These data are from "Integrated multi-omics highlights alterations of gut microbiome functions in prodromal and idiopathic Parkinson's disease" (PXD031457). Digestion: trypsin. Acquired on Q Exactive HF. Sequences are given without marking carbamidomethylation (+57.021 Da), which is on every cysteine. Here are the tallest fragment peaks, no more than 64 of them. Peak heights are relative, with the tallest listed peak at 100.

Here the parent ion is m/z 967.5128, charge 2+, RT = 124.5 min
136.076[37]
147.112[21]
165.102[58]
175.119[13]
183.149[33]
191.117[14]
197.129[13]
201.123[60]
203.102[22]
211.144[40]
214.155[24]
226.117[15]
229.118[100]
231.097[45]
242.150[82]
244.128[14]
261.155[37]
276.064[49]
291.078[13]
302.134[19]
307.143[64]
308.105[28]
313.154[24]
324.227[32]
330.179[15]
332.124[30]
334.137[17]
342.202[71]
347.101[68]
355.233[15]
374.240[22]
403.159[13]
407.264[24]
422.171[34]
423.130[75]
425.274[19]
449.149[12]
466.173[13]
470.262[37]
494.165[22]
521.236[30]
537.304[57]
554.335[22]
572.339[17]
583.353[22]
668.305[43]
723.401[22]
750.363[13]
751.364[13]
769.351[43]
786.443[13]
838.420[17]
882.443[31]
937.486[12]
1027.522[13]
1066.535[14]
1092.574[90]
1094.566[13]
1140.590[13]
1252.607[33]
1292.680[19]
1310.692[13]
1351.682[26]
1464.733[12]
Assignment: DLIQIVGEEVDSVYLNK
ID confidence: 0.99
Modifications: none | Formula: C86H140N20O30 | Monoisotopic mass: 1933.0044 Da | Precursor mass error: +3.4 ppm | Explained intensity: 33% | Observed mass: 1933.011 Da
What each peak is: 147.11 y1 | 261.16 y2 | 374.24 y3 | 537.30 y4 | 723.40 y6 | 838.42 y7 | 937.49 y8 | 1066.54 y9 | 1252.61 y11 | 1351.68 y12 | 1464.73 y13 | 229.12 b2 | 342.20 b3 | 470.26 b4 | 583.35 b5 | 244.13 y2-NH3 | 201.12 a2 | 302.13 int. VDS | 355.23 int. LIQ | 136.08 immonium Y